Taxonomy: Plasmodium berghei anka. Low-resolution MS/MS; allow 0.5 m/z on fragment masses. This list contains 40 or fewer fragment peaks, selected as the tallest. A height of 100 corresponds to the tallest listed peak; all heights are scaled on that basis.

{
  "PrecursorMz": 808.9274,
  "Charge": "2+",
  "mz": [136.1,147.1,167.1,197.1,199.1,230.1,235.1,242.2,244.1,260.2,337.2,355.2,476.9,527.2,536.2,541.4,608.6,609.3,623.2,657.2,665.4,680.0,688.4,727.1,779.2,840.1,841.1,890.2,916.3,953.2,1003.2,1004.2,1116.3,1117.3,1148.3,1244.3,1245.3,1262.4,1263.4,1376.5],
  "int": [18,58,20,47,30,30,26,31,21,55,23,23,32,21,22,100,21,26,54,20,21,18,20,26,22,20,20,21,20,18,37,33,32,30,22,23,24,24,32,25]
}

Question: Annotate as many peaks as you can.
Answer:
| m/z | ion |
|---|---|
| 147.1 | y1 +K |
| 260.2 | y2 +L |
| 536.2 | y4 +YL |
| 665.4 | y5 +E |
| 779.2 | y6 +N |
| 916.3 | y7 +H |
| 1262.4 | y10 +DAC[+57.0215] |
| 688.4 | y11^2 +I |
| 242.2 | b2 +KL |
| 355.2 | b3 +I |
| 541.4 | b5 +DA |
| 476.9 | b8^2 +C[+57.0215]HN |
| 1244.3 | b10 +EY |
| 1245.3 | y10-NH3 |
| 337.2 | b3-H2O |
| 136.1 | imm. Y |

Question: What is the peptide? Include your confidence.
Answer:
  KLIDAC[+57.0215]HNEYLLK 0.99

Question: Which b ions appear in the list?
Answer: b2, b3, b5, b8 and b10.

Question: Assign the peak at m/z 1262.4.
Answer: m/z 1262.4, ion y10, the last 10 residues (DACHNEYLLK), charge 1+.

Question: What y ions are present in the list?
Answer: y1, y2, y4, y5, y6, y7, y10 and y11.